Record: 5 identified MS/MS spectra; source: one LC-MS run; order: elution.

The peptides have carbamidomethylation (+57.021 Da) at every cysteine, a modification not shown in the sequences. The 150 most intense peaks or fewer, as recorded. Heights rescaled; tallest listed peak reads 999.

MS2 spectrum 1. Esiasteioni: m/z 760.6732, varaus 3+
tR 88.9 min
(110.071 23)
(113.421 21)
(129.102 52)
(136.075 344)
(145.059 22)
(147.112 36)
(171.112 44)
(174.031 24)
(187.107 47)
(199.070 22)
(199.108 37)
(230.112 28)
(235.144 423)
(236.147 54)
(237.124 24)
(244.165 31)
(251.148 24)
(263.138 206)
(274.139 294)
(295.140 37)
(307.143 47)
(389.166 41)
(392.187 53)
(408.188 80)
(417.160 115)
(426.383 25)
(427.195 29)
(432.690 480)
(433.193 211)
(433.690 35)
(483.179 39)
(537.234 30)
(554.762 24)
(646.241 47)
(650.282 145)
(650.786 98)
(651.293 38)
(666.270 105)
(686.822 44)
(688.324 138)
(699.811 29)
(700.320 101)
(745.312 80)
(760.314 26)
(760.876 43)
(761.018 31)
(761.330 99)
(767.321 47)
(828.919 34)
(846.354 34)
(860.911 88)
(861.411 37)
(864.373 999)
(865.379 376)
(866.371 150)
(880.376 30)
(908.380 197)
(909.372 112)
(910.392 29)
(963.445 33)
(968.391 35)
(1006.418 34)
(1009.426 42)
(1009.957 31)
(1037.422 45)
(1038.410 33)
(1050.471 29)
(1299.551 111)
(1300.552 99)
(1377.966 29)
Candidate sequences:
#1 YVEDTHYPPGASVPTEETCK: 99%
Share of listed intensity explained: 72%
Cleavages seen: 13 of 19
Taxon: Homo sapiens
Residues the ladder does not order: Y1-V2, D4-H6, P8-A11
Peak annotations: [(147.11, "y(1)"), (307.14, "y(2)"), (408.19, "y(3)"), (537.23, "y(4)"), (666.27, "y(5)"), (767.32, "y(6)"), (864.37, "y(7)"), (432.69, "y(7)(2+)"), (963.45, "y(8)"), (1050.47, "y(9)"), (686.82, "y(13)(2+)"), (1009.43, "y(18)(2+)"), (263.14, "b(2)"), (392.19, "b(3)"), (745.31, "b(6)"), (908.38, "b(7)"), (129.10, "y(1)-18"), (846.35, "y(7)-18"), (1299.55, "b(12)-18"), (650.28, "b(12)-18(2+)"), (699.81, "b(13)-18(2+)"), (235.14, "a(2)"), (880.38, "a(7)"), (171.11, "PT-28 internal"), (187.11, "SV internal"), (199.11, "PT internal"), (483.18, "EDTH internal"), (110.07, "Imm-H"), (136.08, "Imm-Y"), (236.15, "a(2) M+1"), (433.19, "y(7)(2+) M+1"), (433.69, "y(7)(2+) M+2"), (650.79, "b(12)-18(2+) M+1"), (651.29, "b(12)-18(2+) M+2"), (865.38, "y(7) M+1"), (1300.55, "b(12)-18 M+1")]

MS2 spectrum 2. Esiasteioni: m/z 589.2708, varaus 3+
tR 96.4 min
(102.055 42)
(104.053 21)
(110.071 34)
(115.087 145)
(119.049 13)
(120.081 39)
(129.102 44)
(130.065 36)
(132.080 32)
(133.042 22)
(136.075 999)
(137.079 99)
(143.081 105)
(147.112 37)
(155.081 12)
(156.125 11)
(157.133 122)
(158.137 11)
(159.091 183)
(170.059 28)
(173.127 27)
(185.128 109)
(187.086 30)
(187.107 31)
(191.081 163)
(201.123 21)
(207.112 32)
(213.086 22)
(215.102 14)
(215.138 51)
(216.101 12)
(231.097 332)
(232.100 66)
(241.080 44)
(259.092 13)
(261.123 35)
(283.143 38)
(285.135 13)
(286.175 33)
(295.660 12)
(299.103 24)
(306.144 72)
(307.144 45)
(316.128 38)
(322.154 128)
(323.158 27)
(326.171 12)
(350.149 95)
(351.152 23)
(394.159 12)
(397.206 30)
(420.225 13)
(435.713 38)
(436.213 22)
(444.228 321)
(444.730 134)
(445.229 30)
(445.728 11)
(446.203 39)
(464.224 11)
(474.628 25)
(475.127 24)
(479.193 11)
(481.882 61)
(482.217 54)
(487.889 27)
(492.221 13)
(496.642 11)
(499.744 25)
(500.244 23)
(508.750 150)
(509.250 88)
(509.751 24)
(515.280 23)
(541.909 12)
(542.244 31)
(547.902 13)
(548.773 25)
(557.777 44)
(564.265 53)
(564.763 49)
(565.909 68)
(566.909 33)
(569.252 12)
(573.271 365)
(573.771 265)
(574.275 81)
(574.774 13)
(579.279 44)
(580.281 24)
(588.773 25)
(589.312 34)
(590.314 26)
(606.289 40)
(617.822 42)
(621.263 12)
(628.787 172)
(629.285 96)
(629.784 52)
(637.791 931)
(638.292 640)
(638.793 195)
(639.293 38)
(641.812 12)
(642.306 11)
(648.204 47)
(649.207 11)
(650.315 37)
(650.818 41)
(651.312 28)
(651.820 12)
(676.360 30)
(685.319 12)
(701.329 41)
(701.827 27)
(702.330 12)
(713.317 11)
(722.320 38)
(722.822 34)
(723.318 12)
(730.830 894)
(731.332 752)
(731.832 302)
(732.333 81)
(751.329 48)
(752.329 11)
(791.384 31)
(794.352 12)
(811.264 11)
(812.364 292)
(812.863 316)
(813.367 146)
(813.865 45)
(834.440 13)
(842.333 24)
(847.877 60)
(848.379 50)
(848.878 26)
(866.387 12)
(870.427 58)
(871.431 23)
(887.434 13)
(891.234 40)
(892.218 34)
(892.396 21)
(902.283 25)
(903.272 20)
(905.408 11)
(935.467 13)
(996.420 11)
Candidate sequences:
#1 AAYWEEEPAEVRRC: 99%
Share of listed intensity explained: 79%
Cleavages seen: 8 of 13
Taxon: Homo sapiens
Residues the ladder does not order: P8-E10, V11-C14
Peak annotations: [(295.66, "y(4)(2+)"), (444.23, "y(7)(2+)"), (508.75, "y(8)(2+)"), (573.27, "y(9)(2+)"), (637.79, "y(10)(2+)"), (730.83, "y(11)(2+)"), (812.36, "y(12)(2+)"), (541.91, "y(12)(3+)"), (847.88, "y(13)(2+)"), (143.08, "b(2)"), (306.14, "b(3)"), (492.22, "b(4)"), (621.26, "b(5)"), (870.43, "y(7)-17"), (435.71, "y(7)-17(2+)"), (499.74, "y(8)-18(2+)"), (564.27, "y(9)-18(2+)"), (628.79, "y(10)-18(2+)"), (722.32, "y(11)-17(2+)"), (115.09, "a(2)"), (464.22, "a(4)"), (231.10, "EE-28 internal"), (241.08, "EE-18 internal"), (259.09, "EE internal"), (316.13, "WE internal"), (322.15, "YW-28 internal"), (350.15, "YW internal"), (397.21, "PAEV internal"), (479.19, "YWE internal"), (102.06, "Imm-E"), (133.04, "Imm-C(cam)"), (136.08, "Imm-Y"), (159.09, "Imm-W"), (137.08, "Imm-Y M+1"), (232.10, "EE-28 internal M+1"), (323.16, "YW-28 internal M+1"), (351.15, "YW internal M+1"), (436.21, "y(7)-17(2+) M+1"), (444.73, "y(7)(2+) M+1"), (445.23, "y(7)(2+) M+2"), (445.73, "y(7)(2+) M+3"), (500.24, "y(8)-18(2+) M+1"), (509.25, "y(8)(2+) M+1"), (509.75, "y(8)(2+) M+2"), (564.76, "y(9)-18(2+) M+1"), (573.77, "y(9)(2+) M+1"), (574.28, "y(9)(2+) M+2"), (574.77, "y(9)(2+) M+3"), (629.29, "y(10)-18(2+) M+1"), (629.78, "y(10)-18(2+) M+2"), (638.29, "y(10)(2+) M+1"), (638.79, "y(10)(2+) M+2"), (639.29, "y(10)(2+) M+3"), (722.82, "y(11)-17(2+) M+1"), (723.32, "y(11)-17(2+) M+2"), (731.33, "y(11)(2+) M+1"), (731.83, "y(11)(2+) M+2"), (732.33, "y(11)(2+) M+3"), (812.86, "y(12)(2+) M+1"), (813.37, "y(12)(2+) M+2"), (813.87, "y(12)(2+) M+3"), (848.38, "y(13)(2+) M+1"), (848.88, "y(13)(2+) M+2"), (871.43, "y(7)-17 M+1")]

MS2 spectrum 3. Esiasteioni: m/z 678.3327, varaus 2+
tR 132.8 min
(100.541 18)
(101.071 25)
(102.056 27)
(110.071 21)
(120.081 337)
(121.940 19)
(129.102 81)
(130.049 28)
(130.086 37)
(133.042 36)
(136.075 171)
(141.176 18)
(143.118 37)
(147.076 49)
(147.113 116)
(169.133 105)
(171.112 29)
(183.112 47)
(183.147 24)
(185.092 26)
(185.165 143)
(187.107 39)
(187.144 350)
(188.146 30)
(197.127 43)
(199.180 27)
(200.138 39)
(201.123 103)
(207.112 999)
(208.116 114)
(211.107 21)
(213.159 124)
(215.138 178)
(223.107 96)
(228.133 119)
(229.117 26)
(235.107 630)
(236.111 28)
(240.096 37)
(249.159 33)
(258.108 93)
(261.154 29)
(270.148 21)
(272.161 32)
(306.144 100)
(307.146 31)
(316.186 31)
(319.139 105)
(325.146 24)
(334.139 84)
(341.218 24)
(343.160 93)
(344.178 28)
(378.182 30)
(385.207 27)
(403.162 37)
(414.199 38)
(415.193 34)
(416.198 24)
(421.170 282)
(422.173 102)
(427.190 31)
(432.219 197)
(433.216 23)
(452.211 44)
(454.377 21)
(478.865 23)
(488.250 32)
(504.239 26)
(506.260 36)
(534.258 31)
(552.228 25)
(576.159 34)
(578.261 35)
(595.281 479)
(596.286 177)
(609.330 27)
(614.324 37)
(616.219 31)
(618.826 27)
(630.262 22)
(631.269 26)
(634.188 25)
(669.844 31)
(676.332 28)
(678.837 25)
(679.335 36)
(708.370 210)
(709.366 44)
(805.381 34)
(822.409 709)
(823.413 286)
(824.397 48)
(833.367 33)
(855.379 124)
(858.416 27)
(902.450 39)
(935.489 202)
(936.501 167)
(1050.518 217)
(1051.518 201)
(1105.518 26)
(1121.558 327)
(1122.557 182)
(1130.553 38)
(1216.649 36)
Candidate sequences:
#1 SFADINLYREQ: 99%
Share of listed intensity explained: 68%
Cleavages seen: 8 of 10
Taxon: Homo sapiens
Residues the ladder does not order: S1-F2, R9-E10
Peak annotations: [(147.08, "y(1)"), (432.22, "y(3)"), (595.28, "y(4)"), (708.37, "y(5)"), (822.41, "y(6)"), (935.49, "y(7)"), (1050.52, "y(8)"), (1121.56, "y(9)"), (235.11, "b(2)"), (306.14, "b(3)"), (421.17, "b(4)"), (534.26, "b(5)"), (130.05, "y(1)-17"), (258.11, "y(2)-18"), (415.19, "y(3)-17"), (578.26, "y(4)-17"), (805.38, "y(6)-17"), (403.16, "b(4)-18"), (631.27, "b(6)-17"), (207.11, "a(2)"), (506.26, "a(5)"), (200.14, "IN-28 internal"), (201.12, "DI-28 internal"), (228.13, "IN internal"), (229.12, "DI internal"), (334.14, "FAD internal"), (341.22, "INL internal"), (343.16, "DIN internal"), (414.20, "ADIN internal"), (101.07, "Imm-Q"), (102.06, "Imm-E"), (120.08, "Imm-F"), (136.08, "Imm-Y"), (208.12, "a(2) M+1"), (236.11, "b(2) M+1"), (307.15, "b(3) M+1"), (422.17, "b(4) M+1"), (596.29, "y(4) M+1"), (823.41, "y(6) M+1"), (1051.52, "y(8) M+1"), (1122.56, "y(9) M+1")]

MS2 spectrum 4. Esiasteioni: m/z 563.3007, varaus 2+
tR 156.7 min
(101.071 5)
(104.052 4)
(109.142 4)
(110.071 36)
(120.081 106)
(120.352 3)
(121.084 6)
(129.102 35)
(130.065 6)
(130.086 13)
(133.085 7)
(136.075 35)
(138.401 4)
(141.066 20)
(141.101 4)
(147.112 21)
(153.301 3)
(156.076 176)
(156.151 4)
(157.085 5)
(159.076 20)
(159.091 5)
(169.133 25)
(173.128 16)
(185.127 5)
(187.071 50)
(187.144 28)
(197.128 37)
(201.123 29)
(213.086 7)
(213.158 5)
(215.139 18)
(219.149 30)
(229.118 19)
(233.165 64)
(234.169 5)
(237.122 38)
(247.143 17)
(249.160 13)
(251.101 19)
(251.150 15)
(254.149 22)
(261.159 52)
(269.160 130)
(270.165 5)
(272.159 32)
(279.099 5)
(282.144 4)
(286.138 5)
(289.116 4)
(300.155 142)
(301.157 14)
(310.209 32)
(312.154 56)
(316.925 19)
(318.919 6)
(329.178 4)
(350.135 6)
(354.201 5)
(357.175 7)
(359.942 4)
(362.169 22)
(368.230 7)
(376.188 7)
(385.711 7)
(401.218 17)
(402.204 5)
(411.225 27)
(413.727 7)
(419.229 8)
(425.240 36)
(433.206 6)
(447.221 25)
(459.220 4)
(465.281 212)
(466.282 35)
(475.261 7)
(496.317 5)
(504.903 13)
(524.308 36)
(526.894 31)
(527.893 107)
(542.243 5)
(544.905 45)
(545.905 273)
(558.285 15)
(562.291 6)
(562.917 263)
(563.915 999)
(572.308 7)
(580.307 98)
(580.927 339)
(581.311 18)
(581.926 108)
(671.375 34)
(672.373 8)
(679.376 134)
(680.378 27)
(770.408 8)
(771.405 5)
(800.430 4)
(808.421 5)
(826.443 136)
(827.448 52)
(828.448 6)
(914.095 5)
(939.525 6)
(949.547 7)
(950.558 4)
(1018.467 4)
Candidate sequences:
#1 ADIFVDPVLH: 99%
Share of listed intensity explained: 42%
Cleavages seen: 8 of 9
Taxon: Homo sapiens
Residues the ladder does not order: A1-D2
Peak annotations: [(156.08, "y(1)"), (269.16, "y(2)"), (368.23, "y(3)"), (465.28, "y(4)"), (580.31, "y(5)"), (679.38, "y(6)"), (826.44, "y(7)"), (413.73, "y(7)(2+)"), (939.53, "y(8)"), (187.07, "b(2)"), (300.16, "b(3)"), (447.22, "b(4)"), (251.15, "y(2)-18"), (282.14, "b(3)-18"), (159.08, "a(2)"), (272.16, "a(3)"), (419.23, "a(4)"), (169.13, "PV-28 internal"), (197.13, "PV internal"), (201.12, "DI-28 internal"), (213.09, "DP internal"), (213.16, "VL internal"), (219.15, "FV-28 internal"), (229.12, "DI internal"), (233.17, "IF-28 internal"), (247.14, "FV internal"), (261.16, "IF internal"), (310.21, "PVL internal"), (312.15, "VDP internal"), (362.17, "FVD internal"), (376.19, "DIF internal"), (411.23, "VDPV internal"), (425.24, "DPVL internal"), (459.22, "FVDP internal"), (110.07, "Imm-H"), (120.08, "Imm-F"), (121.08, "Imm-F M+1"), (234.17, "IF-28 internal M+1"), (270.17, "y(2) M+1"), (301.16, "b(3) M+1"), (466.28, "y(4) M+1"), (581.31, "y(5) M+1"), (680.38, "y(6) M+1"), (827.45, "y(7) M+1"), (828.45, "y(7) M+2")]

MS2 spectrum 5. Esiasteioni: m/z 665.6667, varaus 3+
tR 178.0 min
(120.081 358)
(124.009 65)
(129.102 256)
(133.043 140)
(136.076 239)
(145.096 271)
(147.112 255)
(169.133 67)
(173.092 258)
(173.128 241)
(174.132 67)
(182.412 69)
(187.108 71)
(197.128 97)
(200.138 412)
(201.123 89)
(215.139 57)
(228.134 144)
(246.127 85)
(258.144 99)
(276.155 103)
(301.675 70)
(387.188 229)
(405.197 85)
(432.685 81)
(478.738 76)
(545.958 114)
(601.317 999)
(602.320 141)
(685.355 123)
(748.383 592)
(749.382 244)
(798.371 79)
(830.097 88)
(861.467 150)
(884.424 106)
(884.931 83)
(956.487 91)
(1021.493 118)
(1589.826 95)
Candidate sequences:
#1 NLSRVDSTTCLFPVEEK: 99%
Share of listed intensity explained: 77%
Cleavages seen: 9 of 16
Taxon: Homo sapiens
Residues the ladder does not order: N1-L2, S3-D6, S7-T9, P13-V14
Peak annotations: [(147.11, "y(1)"), (276.16, "y(2)"), (405.20, "y(3)"), (601.32, "y(5)"), (748.38, "y(6)"), (861.47, "y(7)"), (1021.49, "y(8)"), (884.42, "y(15)(2+)"), (228.13, "b(2)"), (685.36, "b(6)"), (129.10, "y(1)-18"), (258.14, "y(2)-18"), (387.19, "y(3)-18"), (956.49, "b(9)-18"), (478.74, "b(9)-18(2+)"), (200.14, "a(2)"), (169.13, "PV-28 internal"), (173.13, "LS-28 internal"), (197.13, "PV internal"), (201.12, "LS internal"), (120.08, "Imm-F"), (133.04, "Imm-C(cam)"), (174.13, "LS-28 internal M+1"), (602.32, "y(5) M+1"), (749.38, "y(6) M+1"), (884.93, "y(15)(2+) M+1")]

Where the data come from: Species of origin: Homo sapiens. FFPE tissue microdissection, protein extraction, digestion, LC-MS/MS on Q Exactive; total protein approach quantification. Sample details: material: colorectal tissue, microdissected cells (FFPE); clinical group: normal mucosa. Fragmented by HCD.